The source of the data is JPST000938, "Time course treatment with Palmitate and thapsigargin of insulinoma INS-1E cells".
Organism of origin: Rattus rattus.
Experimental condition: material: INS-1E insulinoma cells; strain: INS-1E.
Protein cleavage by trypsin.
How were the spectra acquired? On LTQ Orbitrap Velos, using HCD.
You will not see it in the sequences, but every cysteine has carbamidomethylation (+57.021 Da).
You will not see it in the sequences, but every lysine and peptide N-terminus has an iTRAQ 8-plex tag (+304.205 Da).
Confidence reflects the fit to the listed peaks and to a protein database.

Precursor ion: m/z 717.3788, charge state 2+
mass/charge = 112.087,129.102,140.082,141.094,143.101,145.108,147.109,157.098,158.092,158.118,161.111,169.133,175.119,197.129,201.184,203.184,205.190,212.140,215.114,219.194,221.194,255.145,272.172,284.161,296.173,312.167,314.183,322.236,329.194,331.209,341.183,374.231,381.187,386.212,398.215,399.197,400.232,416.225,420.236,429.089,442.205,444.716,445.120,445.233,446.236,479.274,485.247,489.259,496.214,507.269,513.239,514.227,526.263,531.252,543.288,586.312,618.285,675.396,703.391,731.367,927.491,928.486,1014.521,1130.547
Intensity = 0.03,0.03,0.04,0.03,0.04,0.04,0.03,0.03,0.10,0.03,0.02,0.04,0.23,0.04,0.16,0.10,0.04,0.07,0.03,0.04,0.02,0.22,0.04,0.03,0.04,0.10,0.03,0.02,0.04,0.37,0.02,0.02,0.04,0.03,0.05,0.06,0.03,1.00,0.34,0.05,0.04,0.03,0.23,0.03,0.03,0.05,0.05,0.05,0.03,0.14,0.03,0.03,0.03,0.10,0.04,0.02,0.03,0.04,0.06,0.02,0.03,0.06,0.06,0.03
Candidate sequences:
#1 DSPVLSN[+0.9840]SGPR	high
Modifications: deamidation on N7; Calculated mass: 1432.7465 Da; Bonds covered: 9 of 10; From protein: Endoplasmic reticulum transmembrane helix translocase (Atp13a1, A6KAB6); Position in protein: 892-902; Residues whose order the peaks leave open: P3-V4
Labelled peaks:
112.087 Imm-R-17
158.092 y1-17
169.133 int PV-28
175.119 y1
197.129 int PV
255.145 y2-17
272.172 y2
284.161 int SPV
312.167 y3-17
329.194 y3
398.215 y4-18
399.197 y4-17
416.225 y4
420.236 b1
479.274 a2
489.259 b2-18
507.269 b2
513.239 y5-18
514.227 y5-17
531.252 y5
586.312 b3-18
618.285 y6
675.396 a4
703.391 b4
731.367 y7
927.491 y9
1014.521 y10